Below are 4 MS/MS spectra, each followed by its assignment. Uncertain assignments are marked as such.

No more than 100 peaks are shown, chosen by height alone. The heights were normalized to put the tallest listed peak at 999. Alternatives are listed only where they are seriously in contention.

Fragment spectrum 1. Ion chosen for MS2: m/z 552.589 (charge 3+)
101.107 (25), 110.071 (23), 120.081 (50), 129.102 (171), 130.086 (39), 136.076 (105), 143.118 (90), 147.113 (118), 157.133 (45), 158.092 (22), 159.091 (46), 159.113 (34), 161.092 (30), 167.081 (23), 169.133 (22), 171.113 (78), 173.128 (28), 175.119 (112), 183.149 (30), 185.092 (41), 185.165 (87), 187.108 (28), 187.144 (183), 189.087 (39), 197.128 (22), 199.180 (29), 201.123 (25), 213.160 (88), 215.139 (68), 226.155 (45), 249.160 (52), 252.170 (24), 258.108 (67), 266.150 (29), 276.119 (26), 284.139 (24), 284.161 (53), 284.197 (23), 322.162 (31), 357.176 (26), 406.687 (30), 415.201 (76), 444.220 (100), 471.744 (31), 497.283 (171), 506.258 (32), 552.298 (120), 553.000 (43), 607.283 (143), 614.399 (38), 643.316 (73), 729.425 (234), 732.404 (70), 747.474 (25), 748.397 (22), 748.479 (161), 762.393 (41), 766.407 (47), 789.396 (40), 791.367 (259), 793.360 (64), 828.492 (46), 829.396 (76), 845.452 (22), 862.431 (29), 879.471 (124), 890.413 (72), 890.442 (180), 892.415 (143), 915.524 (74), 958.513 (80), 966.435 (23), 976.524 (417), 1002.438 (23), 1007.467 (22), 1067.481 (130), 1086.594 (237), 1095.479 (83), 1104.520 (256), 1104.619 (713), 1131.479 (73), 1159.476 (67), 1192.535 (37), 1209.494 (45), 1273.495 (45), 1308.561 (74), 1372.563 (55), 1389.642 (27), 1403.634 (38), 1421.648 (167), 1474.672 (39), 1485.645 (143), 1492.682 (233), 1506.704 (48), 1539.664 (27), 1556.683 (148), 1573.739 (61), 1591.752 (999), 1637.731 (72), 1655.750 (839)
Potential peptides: {"VALVYGQM(ox)NEPPGAR with a calcium ion in place of two protons (+37.947 Da); the site is not settled": "very low, 35%"}
Annotated peaks: y1 at 175.119, y5 at 497.283, y11 at 1273.495, y12 at 1372.563, y13 at 1485.645, y14 at 1556.683, b2 at 171.113, b3 at 284.197, b10 at 1159.476, y1-NH3 at 158.092, y11-CH4SO at 1209.494, y12-CH4SO at 1308.561, y13-CH4SO at 1421.648, y14-CH4SO at 1492.682, y14-NH3 at 1539.664, b10-CH4SO at 1095.479, b11-CH4SO at 1192.535, a2 at 143.118, a10 at 1131.479, precursor at 1655.750, imm(Y) at 136.076

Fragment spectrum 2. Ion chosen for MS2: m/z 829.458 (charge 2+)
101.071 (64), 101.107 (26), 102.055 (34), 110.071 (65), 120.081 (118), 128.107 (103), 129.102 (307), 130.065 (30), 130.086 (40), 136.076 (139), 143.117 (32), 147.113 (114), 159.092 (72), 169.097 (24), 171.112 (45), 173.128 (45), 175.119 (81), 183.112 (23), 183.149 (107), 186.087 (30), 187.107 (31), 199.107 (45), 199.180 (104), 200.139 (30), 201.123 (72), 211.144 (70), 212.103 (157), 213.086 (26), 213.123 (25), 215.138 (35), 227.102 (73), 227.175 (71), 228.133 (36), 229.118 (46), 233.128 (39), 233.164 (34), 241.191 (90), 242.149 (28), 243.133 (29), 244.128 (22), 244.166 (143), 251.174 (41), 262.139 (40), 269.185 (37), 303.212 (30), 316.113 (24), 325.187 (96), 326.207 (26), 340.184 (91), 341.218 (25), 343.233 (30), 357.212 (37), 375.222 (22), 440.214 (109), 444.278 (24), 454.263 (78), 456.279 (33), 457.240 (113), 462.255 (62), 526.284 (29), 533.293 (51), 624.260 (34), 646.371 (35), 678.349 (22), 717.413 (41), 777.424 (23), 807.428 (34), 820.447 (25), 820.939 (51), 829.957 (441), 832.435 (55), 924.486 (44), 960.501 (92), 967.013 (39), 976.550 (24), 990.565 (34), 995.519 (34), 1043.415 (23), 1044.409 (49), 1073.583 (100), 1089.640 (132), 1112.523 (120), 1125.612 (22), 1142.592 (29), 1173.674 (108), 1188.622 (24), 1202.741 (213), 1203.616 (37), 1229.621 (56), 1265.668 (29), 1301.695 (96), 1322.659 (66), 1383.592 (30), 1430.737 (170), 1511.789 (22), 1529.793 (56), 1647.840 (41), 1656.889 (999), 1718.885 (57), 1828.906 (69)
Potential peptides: {"KVEAE(me)LQEALASLDK": "low, 45%", "KVEAELQE(me)ALASLDK": "low, 45%"}
The doubt is over which residue is modified.
Annotated peaks, taking the likeliest candidate: y1 at 147.113, y2 at 262.139, y3 at 375.222, y4 at 462.255, y5 at 533.293, y6 at 646.371, y7 at 717.413, y12 at 1301.695, y13 at 1430.737, y14 at 1529.793, b3 at 357.212, b10 at 1125.612, b14 at 1511.789, y1-H2O at 129.102, y1-NH3 at 130.086, y2-H2O at 244.128, b2-NH3 at 211.144, b3-NH3 at 340.184, b12-H2O at 1265.668, a1 at 101.107, precursor-H2O++ at 820.447, precursor-NH3++ at 820.939, imm(Q) at 101.071, imm(E) at 102.055

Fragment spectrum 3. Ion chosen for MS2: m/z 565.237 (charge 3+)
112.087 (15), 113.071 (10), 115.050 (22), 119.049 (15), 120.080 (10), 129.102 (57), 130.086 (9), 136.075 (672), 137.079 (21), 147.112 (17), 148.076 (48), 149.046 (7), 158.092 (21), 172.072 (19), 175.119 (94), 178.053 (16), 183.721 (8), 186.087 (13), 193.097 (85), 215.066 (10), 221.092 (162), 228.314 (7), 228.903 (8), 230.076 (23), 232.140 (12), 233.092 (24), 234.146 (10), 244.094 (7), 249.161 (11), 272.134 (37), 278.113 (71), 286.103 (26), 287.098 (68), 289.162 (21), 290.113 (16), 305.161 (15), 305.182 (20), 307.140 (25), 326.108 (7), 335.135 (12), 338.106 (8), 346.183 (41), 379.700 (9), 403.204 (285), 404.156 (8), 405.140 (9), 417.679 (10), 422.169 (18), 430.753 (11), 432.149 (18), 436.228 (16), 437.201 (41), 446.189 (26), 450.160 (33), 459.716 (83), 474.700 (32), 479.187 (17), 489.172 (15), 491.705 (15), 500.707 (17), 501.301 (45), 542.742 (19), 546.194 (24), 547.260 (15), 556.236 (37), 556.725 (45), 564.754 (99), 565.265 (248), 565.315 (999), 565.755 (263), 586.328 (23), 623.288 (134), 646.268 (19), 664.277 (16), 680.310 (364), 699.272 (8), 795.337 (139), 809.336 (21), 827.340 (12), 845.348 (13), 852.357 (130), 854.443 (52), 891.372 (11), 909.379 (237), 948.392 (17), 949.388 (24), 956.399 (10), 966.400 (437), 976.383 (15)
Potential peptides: {"YGSGGGGYGSGGGGYGGGGGR": "very high, 99%"}
Explained intensity: 36%
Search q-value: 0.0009
Annotated peaks: y1 at 175.119, y2 at 232.140, y3 at 289.162, y4 at 346.183, y5 at 403.204, y7 at 623.288, y8 at 680.310, b2 at 221.092, b5 at 422.169, b6 at 479.187, b8 at 699.272, y1-NH3 at 158.092, y3-NH3 at 272.134, y11-NH3++ at 417.679, b3-H2O at 290.113, b5-H2O at 404.156, a2 at 193.097, internal GG at 115.050, internal GGG at 172.072, internal GGY at 278.113, internal GGGY at 335.135, imm(R-NH3) at 112.087, imm(Y) at 136.075, imm(Y) M+1 at 137.079

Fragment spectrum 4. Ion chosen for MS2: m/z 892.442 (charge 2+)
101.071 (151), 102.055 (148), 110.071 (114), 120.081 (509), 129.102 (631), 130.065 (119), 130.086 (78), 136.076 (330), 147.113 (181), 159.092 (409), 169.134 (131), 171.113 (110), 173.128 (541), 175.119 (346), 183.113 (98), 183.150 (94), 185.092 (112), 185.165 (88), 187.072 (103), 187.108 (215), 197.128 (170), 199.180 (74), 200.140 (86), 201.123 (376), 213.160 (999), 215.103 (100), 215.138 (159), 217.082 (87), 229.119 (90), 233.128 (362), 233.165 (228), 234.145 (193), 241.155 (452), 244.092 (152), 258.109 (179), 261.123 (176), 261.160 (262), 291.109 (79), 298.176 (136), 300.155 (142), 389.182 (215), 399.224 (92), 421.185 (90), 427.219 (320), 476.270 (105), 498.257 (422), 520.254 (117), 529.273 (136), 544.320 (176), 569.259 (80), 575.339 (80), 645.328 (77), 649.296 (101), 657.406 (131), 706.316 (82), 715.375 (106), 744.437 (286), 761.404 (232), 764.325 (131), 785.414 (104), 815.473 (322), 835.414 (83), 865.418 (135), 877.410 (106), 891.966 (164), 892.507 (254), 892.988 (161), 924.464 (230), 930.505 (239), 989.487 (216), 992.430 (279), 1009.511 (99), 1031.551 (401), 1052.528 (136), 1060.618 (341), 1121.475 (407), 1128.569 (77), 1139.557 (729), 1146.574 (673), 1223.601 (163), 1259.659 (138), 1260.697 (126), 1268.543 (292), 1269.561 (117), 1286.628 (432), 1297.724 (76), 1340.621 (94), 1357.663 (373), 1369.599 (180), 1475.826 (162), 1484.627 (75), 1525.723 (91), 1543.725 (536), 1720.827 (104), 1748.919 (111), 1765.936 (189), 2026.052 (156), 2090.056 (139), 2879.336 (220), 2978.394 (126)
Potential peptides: {"(+26)-TLGEAFSQYGEVLESK": "moderate, 80%"}
Annotated peaks: y1 at 147.113, y2 at 234.145, y4 at 476.270, y5 at 575.339, y7 at 761.404, y8 at 924.464, y9 at 1052.528, y10 at 1139.557, y11 at 1286.628, y12 at 1357.663, y14 at 1543.725, b2 at 241.155, b3 at 298.176, b4 at 427.219, b5 at 498.257, b6 at 645.328, y1-H2O at 129.102, y1-NH3 at 130.086, y14-H2O at 1525.723, a2 at 213.160, a4 at 399.224, internal GEA at 258.109, internal LGE at 300.155, imm(Q) at 101.071, imm(E) at 102.055, imm(F) at 120.081, imm(Y) at 136.076

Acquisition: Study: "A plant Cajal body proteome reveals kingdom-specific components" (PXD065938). Sample organism: Nicotiana benthamiana. The protein sample was treated with trypsin for digestion. Charge deconvolution was applied to those fragments whose charge was readable.